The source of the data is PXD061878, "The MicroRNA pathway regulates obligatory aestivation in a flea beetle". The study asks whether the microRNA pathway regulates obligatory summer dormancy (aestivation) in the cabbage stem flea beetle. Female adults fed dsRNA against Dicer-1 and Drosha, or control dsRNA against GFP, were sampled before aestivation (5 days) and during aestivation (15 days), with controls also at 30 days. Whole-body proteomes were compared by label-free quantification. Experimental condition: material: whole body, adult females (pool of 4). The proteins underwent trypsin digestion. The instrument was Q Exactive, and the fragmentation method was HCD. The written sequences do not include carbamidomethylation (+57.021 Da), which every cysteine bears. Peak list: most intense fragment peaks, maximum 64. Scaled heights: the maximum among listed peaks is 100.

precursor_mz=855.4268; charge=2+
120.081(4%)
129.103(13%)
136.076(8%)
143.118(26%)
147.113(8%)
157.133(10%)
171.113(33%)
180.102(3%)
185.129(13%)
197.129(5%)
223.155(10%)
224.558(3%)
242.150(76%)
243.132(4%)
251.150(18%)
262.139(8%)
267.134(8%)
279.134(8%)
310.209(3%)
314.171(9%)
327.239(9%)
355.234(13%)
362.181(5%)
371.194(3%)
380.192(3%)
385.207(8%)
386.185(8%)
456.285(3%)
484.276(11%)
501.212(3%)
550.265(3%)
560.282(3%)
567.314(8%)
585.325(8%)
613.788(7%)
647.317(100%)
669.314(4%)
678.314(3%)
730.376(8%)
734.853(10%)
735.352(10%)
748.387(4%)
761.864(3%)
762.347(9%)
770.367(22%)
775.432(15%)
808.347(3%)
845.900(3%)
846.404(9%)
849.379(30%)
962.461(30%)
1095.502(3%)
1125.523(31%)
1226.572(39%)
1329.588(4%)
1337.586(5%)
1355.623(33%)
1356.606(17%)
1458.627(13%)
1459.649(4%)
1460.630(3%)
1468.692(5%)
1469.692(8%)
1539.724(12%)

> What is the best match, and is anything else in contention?
1. AVALETYLSDPCKDK, probability 99%

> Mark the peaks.
- 147.113: y1+
- 262.139: y2+
- 550.265: y4+
- 647.317: y5+
- 762.347: y6+
- 849.379: y7+
- 962.461: y8+
- 1125.523: y9+
- 1226.572: y10+
- 613.788: y10++
- 1355.623: y11+
- 678.314: y11++
- 1468.692: y12+
- 734.853: y12++
- 1539.724: y13+
- 770.367: y13++
- 171.113: b2+
- 242.150: b3+
- 355.234: b4+
- 484.276: b5+
- 585.325: b6+
- 748.387: b7+
- 129.103: y1-H2O+
- 761.864: y13-NH3++
- 567.314: b6-H2O+
- 730.376: b7-H2O+
- 143.118: a2+
- 327.239: a4+
- 456.285: a5+
- 157.133: internal AL-CO
- 185.129: internal AL
- 243.132: internal LE
- 314.171: internal ALE
- 386.185: internal PCK
- 501.212: internal DPCK
- 136.076: imm Y
- 735.352: y12++ isotope
- 1469.692: y12+ isotope